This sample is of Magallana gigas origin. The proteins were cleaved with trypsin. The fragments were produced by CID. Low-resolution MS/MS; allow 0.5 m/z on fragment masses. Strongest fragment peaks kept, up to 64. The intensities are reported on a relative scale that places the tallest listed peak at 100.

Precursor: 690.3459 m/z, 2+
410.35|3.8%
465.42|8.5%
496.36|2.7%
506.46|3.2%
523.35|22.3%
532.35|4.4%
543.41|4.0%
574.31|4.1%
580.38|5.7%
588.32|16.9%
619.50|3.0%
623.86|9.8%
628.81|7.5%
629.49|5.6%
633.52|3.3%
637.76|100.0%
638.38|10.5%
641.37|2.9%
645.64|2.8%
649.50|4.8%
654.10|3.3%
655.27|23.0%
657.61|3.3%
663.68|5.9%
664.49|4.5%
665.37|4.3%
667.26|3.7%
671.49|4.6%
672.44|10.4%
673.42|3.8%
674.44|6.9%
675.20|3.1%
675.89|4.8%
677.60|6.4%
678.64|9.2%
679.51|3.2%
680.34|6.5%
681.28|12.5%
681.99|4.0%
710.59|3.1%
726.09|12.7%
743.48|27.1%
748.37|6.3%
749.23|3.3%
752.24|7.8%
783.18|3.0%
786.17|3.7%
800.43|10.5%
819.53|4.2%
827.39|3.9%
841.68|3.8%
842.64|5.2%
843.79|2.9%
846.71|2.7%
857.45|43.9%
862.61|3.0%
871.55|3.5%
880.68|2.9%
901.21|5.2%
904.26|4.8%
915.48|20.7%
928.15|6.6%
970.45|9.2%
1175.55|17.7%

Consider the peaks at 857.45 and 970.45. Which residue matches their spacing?
The spacing comes out at 113.00. That corresponds to leucine or isoleucine (L/I), residue mass 113.08.

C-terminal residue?
It is serine (S).

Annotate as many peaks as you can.
465.42 y4, 857.45 y8, 970.45 y9, 410.35 b4, 523.35 b5, 743.48 b7, 915.48 b9, 1175.55 b11, 506.46 b5-NH3, 800.43 y7 or b8, 681.28 precursor-H2O(2+)

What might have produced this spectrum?
QLPAIGYGDPYVS [99%]